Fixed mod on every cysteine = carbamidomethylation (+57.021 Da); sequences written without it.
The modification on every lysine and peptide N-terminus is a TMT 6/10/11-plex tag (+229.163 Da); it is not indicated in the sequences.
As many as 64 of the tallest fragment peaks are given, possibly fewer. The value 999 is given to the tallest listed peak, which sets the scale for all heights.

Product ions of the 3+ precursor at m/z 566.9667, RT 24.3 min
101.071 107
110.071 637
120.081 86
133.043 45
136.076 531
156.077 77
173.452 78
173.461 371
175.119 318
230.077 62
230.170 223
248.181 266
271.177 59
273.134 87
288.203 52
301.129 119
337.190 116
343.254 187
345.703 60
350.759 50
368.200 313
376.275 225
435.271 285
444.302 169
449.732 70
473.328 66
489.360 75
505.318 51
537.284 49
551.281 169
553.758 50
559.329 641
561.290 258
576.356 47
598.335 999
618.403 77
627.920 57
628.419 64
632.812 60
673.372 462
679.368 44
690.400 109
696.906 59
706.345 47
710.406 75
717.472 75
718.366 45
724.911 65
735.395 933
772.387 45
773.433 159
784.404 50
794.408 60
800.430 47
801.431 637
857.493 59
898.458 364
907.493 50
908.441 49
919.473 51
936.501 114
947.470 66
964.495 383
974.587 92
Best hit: LTDNQYHYFLR - 99%
Modified residues: only the fixed ones
Elemental formula: C76[13C]4H116N19[15N]O21
Precursor mass error: +3.2 ppm
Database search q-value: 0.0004
Protein's organism: Homo sapiens
Neutral mass: 1697.878 Da
Identified fragments:
- 101.071: imm Q
- 110.071: imm H
- 120.081: imm F
- 136.076: imm Y
- 175.119: y(1)
- 230.077: int DN
- 230.170: intact tag
- 271.177: y(2)-NH3
- 273.134: int YH-CO
- 288.203: y(2)
- 301.129: int YH
- 343.254: b(1)
- 368.200: y(5)++
- 435.271: y(3)
- 444.302: b(2)
- 449.732: y(6)++
- 551.281: b(7)++
- 559.329: b(3)
- 561.290: precursor-NH3+++
- 598.335: y(4)
- 632.812: b(8)++
- 673.372: b(4)
- 706.345: b(9)++
- 718.366: y(5)-NH3
- 735.395: y(5)
- 773.433: a(5)
- 784.404: b(5)-NH3
- 801.431: b(5)
- 898.458: y(6)
- 936.501: a(6)
- 947.470: b(6)-NH3
- 964.495: b(6)

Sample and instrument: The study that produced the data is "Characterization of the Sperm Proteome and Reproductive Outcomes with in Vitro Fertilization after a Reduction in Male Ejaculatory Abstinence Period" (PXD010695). Material from Homo sapiens was analysed. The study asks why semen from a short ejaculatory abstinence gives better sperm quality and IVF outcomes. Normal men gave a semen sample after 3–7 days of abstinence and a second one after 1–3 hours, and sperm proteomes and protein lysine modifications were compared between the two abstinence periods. Experimental condition: material: sperm from semen; clinical group: normal. The protease used was trypsin. MS2 spectra: HCD, acquired on Orbitrap Fusion.